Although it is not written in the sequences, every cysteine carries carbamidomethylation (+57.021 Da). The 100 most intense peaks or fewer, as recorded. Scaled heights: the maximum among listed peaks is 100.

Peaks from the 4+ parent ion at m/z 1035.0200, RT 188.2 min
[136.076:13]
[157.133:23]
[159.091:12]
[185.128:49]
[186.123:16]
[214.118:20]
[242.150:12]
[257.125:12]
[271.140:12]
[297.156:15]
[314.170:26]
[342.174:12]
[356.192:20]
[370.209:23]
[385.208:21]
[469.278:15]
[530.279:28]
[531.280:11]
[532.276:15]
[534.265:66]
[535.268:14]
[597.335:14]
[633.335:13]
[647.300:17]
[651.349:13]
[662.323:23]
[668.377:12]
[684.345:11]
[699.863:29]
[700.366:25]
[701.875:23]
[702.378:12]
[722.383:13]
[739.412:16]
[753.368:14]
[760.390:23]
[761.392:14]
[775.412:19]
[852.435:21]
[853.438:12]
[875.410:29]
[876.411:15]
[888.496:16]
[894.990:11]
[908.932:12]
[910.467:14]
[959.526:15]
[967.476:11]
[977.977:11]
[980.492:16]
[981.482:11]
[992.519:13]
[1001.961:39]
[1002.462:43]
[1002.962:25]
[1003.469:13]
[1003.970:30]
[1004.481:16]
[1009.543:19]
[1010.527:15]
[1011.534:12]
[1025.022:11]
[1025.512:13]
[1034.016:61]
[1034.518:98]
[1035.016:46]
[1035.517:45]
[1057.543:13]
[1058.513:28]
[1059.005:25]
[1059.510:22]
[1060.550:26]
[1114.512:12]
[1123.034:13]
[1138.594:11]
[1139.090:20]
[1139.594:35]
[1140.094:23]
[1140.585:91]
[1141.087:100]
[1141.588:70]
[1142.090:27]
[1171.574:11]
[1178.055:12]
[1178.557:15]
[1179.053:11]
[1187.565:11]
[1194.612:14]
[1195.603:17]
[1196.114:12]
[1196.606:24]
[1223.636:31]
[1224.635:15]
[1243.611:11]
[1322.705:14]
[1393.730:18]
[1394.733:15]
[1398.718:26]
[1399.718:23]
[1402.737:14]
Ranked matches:
- QNLLQAAGNVGQASGELLQQIGESDTDPHFQDALMQLAK selected as M+1 | good, 85%
- something unlisted | speculative, 15%
Elemental formula: C176H283N51O62S
Backbone bonds with an ion: 13 of 38
Protein: Talin-1 (TLN1, Q9Y490)
Residues: 635-673
Taxon: Homo sapiens
Precursor neutral mass: 4136.051 Da (M+1 peak)
Order not fixed by the main ion series: Q1-L3, G8-N9, G11-Q12, A13-Q20, G22-E23, S24-D27, H29-K39
Annotation:
- y11++, 651.349
- y12 +P, 1398.718
- y12++, 699.863
- y16++, 908.932
- y18++ +GE, 1001.961
- y19++ +I, 1058.513
- y27+++, 981.482
- b3 +QNL, 356.192
- b4 +L, 469.278
- b5 +Q, 597.335
- b6 +A, 668.377
- b7 +A, 739.412
- b9 +GN, 910.467
- b10 +V, 1009.543
- b12 +GQ, 1194.612
- y21-NH3++, 1178.055
- b7-NH3, 722.383
- b10-NH3, 992.519
- internal GQA, 257.125
- internal QAA, 271.140
- internal LQQ, 370.209
- y12++ iso1, 700.366
- y18++ iso1, 1002.462
- y18++ iso2, 1002.962
- y18++ iso3, 1003.469
- y21-NH3++ iso1, 1178.557
- y21-NH3++ iso2, 1179.053
- y12 iso1, 1399.718

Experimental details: Sample organism: Homo sapiens. Sample conditions: strain: RPE-1; material: cells. Enzyme used for proteolysis: trypsin. Peptide fragmentation: HCD.